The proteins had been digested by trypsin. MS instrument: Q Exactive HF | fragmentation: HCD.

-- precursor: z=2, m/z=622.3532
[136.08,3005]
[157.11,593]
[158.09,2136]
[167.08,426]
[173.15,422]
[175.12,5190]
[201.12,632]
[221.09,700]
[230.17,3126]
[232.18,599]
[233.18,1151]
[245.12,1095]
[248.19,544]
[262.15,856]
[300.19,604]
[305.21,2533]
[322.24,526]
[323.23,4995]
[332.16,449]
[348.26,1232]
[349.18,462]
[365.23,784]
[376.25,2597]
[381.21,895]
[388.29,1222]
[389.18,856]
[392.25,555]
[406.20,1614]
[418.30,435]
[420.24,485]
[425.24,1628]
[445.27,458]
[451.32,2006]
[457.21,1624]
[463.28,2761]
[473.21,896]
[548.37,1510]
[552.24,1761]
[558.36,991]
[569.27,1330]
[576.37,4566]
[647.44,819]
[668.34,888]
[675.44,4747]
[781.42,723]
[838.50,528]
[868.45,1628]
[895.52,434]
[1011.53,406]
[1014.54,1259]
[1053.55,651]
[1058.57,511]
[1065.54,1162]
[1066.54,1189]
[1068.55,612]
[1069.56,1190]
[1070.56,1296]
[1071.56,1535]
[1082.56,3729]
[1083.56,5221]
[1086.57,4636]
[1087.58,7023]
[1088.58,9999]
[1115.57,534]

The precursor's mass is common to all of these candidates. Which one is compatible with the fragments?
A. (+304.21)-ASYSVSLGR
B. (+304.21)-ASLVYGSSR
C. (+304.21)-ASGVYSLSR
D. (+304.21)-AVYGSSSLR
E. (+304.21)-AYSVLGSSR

B, namely (+304.21)-ASLVYGSSR.

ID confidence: very strong, 99%
Fragment assignments:
ion	m/z
imm Y	136.08
y1-H2O	157.11
y1-NH3	158.09
y1	175.12
y2-NH3	245.12
y2	262.15
int. SLV	300.19
intact tag	305.21
y3-NH3	332.16
a1	348.26
y3	349.18
b1	376.25
y4-NH3	389.18
y4	406.20
b2-H2O	445.27
b2	463.28
a3	548.37
y5-NH3	552.24
b3-H2O	558.36
y5	569.27
b3	576.37
a4	647.44
y6	668.34
b4	675.44
y7	781.42
b5	838.50
y8	868.45
b6	895.52